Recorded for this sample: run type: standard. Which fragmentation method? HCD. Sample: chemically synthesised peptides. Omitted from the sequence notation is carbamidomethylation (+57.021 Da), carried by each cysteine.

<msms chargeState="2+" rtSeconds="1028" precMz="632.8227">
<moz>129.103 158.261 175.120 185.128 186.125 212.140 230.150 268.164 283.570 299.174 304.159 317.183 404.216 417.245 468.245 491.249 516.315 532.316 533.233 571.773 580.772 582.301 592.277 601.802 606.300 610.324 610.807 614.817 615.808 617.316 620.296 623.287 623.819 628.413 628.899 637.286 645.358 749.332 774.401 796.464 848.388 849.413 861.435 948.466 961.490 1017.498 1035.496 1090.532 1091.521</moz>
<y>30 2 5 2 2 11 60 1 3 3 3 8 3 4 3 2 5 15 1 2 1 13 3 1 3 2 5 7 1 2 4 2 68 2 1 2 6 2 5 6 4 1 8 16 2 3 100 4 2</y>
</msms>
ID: TKSSSEEVLER
Confidence: 99%
Next best: none
Molecular formula: C51H89N15O22 | Error: +0.1 ppm | Bonds covered: 10 of 10 | Order not shown by the fragments: none
Assignments: y1 = 175.12, b2-H2O = 212.14, b2 = 230.15, b3-H2O = 299.17, y2 = 304.16, b3 = 317.18, b4 = 404.22, y3 = 417.25, b5 = 491.25, y4 = 516.32, y10^2 = 582.30, b6 = 620.30, prec-H2O^2 = 623.82, y5 = 645.36, b7 = 749.33, y6 = 774.40, y7 = 861.44, y8 = 948.47, b9 = 961.49, y9-H2O = 1017.50, y9 = 1035.50, b10 = 1090.53